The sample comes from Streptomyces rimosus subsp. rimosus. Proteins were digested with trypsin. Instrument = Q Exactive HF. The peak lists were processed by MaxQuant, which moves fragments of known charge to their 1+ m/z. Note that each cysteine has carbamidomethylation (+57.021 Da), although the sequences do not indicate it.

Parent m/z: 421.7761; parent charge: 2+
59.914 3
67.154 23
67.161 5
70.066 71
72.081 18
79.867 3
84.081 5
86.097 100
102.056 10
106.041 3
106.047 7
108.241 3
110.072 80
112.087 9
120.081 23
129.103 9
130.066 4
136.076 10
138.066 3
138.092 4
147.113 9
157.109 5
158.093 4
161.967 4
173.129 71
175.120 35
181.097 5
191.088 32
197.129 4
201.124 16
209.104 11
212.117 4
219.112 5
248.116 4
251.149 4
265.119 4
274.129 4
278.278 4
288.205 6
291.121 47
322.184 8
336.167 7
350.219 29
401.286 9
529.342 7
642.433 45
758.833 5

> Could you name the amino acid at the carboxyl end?
R, that is, arginine.

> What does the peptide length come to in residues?
Residue count: 7.

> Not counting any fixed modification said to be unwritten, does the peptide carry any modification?
Modifications to report: none.

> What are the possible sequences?
* SILQLLR, good, 95%

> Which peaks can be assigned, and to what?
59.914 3 unknown
67.154 23 unknown
67.161 5 unknown
70.066 71 unknown
72.081 18 unknown
79.867 3 unknown
84.081 5 unknown
86.097 100 imm(L/I)
102.056 10 unknown
106.041 3 unknown
106.047 7 unknown
108.241 3 unknown
110.072 80 unknown
112.087 9 imm(R-NH3)
120.081 23 unknown
129.103 9 unknown
130.066 4 unknown
136.076 10 unknown
138.066 3 unknown
138.092 4 unknown
147.113 9 unknown
157.109 5 y1-H2O
158.093 4 y1-NH3
161.967 4 unknown
173.129 71 a2
175.120 35 y1
181.097 5 unknown
191.088 32 unknown
197.129 4 unknown
201.124 16 b2
209.104 11 unknown
212.117 4 unknown
219.112 5 unknown
248.116 4 unknown
251.149 4 unknown
265.119 4 unknown
274.129 4 unknown
278.278 4 unknown
288.205 6 y2
291.121 47 unknown
322.184 8 unknown
336.167 7 unknown
350.219 29 unknown
401.286 9 y3
529.342 7 y4
642.433 45 y5
758.833 5 unknown

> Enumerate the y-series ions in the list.
y1, y2, y3, y4 and y5.

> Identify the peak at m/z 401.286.
The peak at m/z 401.286 belongs to y3, i.e. the last 3 residues (LLR), charge 1+.

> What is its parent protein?
Methionine import ATP-binding protein MetN (metN, A0ABY3ZA22), residues 184 to 190.

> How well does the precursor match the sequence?
By calculation the m/z is 421.7765, which means an error of -1.1 ppm.